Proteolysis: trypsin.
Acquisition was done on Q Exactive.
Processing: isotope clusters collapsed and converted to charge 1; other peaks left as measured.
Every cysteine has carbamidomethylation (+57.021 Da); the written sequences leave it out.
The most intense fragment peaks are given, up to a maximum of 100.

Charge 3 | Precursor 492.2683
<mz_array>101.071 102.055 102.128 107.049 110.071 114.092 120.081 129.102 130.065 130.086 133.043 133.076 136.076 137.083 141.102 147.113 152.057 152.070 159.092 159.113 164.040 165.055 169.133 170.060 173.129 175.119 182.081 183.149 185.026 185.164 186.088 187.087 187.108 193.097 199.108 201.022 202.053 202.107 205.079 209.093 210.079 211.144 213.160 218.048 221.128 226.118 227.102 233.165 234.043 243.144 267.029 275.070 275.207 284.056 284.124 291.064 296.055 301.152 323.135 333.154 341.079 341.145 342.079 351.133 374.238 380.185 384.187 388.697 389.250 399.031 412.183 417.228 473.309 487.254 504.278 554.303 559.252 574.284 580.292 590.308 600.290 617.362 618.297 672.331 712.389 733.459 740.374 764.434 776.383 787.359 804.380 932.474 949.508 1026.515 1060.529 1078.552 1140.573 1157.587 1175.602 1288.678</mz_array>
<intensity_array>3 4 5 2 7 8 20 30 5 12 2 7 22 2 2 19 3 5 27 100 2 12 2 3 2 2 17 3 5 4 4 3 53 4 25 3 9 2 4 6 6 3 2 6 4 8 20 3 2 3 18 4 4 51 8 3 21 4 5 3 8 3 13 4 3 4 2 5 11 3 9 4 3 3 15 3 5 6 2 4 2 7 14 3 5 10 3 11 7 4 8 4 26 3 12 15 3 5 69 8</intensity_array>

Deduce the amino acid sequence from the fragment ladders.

A precursor at m/z 492.2683 with charge 3+ means a neutral mass of 1473.783 Da.

y ladder from the C-terminus, baseline water + proton = 19.018:
y1 147.113: +128.095 = K
y2 275.207: +128.094 = K
y3 389.250: +114.043 = N
y4 504.278: +115.028 = D
y5 617.362: +113.084 = L/I
y6 764.434: +147.072 = F
y8 949.508: +185.074 = a mass that would fit A + N, or G + Q
y9 1078.552: +129.044 = E
y10 1175.602: +97.050 = P
y11 1288.678: +113.076 = L/I
Subtracting the last y ion from MH+: 186.11 = a mass that would fit S + V

Reading, N- to C-terminus: (186.11 Da)LPE(185.074 Da)FLDNKK (unresolved stretches are given as masses). Read L as L or I.

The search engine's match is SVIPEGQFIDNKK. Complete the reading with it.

Gap 186.11 -> SV (186.100)
Gap 185.074 -> GQ (185.080)
Calculated mass 1473.783 Da; observed 1473.783 Da.

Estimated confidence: 0.99
Fragment ions: immonium Q (101.071) | immonium E (102.055) | immonium F (120.081) | y1-H2O (129.102) | y1-NH3 (130.086) | y1 (147.113) | a2 (159.113) | IP-CO internal (183.149) | VI-CO internal (185.164) | GQ internal (186.088) | b2 (187.108) | PE-CO internal (199.108) | PE-H2O internal (209.093) | IP internal (211.144) | VI internal (213.160) | PE internal (227.102) | NK internal (243.144) | y2 (275.207) | PEG internal (284.124) | GQF internal (333.154) | y3 (389.250) | PEGQ internal (412.183) | y4-NH3 (487.254) | y4 (504.278) | PEGQF internal (559.252) | y5 (617.362) | PEGQFI internal (672.331) | y6 (764.434) | y8-NH3 (932.474) | y8 (949.508) | y9 (1078.552) | y10-H2O (1157.587) | y10 (1175.602) | y11 (1288.678)